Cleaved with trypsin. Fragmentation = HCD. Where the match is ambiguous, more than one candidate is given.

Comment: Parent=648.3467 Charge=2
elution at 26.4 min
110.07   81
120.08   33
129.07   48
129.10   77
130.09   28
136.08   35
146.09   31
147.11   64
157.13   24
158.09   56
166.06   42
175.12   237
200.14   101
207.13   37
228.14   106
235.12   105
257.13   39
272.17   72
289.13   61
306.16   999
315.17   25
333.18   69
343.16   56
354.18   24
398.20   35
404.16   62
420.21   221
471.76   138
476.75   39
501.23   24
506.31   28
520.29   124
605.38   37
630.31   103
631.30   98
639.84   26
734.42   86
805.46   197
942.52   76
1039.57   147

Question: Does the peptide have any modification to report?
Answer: No, none.

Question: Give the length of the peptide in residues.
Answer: 12 residues in total.

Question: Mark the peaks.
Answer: 110.07: imm H | 120.08: imm F | 129.07: b2 | 158.09: y1-NH3 | 175.12: y1 | 257.13: b3 | 354.18: b4 | 471.76: y8(2+) | 506.31: y4 | 520.29: y9(2+) | 605.38: y5 | 639.84: parent-NH3(2+) | 734.42: y6 | 805.46: y7 | 942.52: y8 | 1039.57: y9

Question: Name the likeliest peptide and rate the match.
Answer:
- AGQPHAEVFALR (secure)

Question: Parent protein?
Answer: Riboflavin biosynthesis protein PYRD, chloroplastic (LOC123093822, C6K7C5), residues 95 to 106; it is shared, with other genes numbering 3.

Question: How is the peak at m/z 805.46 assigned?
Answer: m/z 805.46 represents y7, namely the last 7 residues (AEVFALR), charge 1+.

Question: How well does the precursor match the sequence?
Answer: By calculation the m/z is 648.3464, which means an error of +0.5 ppm.